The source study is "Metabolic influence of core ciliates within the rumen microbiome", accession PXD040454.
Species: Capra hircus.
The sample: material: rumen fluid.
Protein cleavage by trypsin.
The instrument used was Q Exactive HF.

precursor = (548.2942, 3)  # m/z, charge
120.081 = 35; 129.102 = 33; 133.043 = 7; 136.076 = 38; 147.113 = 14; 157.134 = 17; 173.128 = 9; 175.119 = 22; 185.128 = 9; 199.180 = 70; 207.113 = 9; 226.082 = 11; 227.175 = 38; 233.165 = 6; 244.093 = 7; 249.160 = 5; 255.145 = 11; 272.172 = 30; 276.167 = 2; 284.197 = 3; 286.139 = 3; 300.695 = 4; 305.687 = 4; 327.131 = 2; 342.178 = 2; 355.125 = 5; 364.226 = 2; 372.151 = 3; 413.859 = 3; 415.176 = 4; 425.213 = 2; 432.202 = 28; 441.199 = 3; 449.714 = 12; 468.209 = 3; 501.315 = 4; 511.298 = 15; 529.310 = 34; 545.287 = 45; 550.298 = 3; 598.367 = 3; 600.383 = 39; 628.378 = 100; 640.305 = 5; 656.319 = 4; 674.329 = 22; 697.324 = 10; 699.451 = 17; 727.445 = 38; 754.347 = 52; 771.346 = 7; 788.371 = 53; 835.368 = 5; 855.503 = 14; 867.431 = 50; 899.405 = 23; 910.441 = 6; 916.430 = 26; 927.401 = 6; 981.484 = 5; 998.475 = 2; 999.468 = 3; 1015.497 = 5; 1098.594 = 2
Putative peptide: RVVSSVVQNELC(cam)PR
Confidence: high, 99%
Could also be: none in contention
Elemental formula: C68H119N23O22S | Matched intensity: 60% | Bond coverage: 9 of 13 | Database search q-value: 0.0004 | Order taken from the database: R1-S5
Ion assignments: b2-NH3 2+ = 120.081 | C(cam) immonium = 133.043 | y1 = 175.119 | int NE-H2O = 226.082 | int NE = 244.093 | y2-NH3 = 255.145 | y2 = 272.172 | b6-H2O 2+ = 305.687 | int VQN = 342.178 | b7 2+ = 364.226 | int QNE = 372.151 | y3-NH3 = 415.176 | y3 = 432.202 | y7-H2O 2+ = 449.714 | a5 = 501.315 | b5-H2O = 511.298 | b5 = 529.310 | y4 = 545.287 | a6 = 600.383 | b6 = 628.378 | y5-H2O = 656.319 | y5 = 674.329 | a7 = 699.451 | b7 = 727.445 | y6-NH3 = 771.346 | y6 = 788.371 | b8 = 855.503 | y7-NH3 = 899.405 | y7 = 916.430 | y8-NH3 = 998.475 | y8 = 1015.497 | b10 = 1098.594